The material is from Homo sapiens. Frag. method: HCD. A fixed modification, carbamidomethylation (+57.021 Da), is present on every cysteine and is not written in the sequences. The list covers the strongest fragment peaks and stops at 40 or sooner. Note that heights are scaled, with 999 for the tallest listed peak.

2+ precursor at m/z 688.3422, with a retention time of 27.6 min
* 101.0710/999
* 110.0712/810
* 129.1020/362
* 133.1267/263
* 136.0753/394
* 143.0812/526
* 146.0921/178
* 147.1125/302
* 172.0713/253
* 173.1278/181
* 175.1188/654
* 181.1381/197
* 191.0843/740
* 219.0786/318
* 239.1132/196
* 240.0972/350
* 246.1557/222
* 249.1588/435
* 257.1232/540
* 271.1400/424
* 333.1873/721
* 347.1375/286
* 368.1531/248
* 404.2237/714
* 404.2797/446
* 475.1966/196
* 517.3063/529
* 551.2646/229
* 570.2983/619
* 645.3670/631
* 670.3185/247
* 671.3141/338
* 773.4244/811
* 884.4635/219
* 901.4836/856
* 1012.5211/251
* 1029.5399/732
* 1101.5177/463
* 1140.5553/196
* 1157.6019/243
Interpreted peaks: imm Q at 101.07, y1 at 175.12, a2 at 191.08, b2 at 219.08, y2 at 246.16, int. QQ at 257.12, y3 at 333.19, b3 at 347.14, y4 at 404.22, b4 at 475.20, y5 at 517.31, y10-H2O^2 at 570.30, y6 at 645.37, y7 at 773.42, y8-NH3 at 884.46, y8 at 901.48, y9-NH3 at 1012.52, y9 at 1029.54, y10 at 1157.60
Candidates, best first:
1) SMQQQQQLASAR, 99%
Modified residues: none | Molecular formula: C54H94N20O20S | Monoisotopic mass: 1374.6674 Da | Precursor mass error: +1.8 ppm | Share of listed intensity explained: 59% | Backbone bonds with an ion: 10 of 11 | Order not shown by the fragments: S1-M2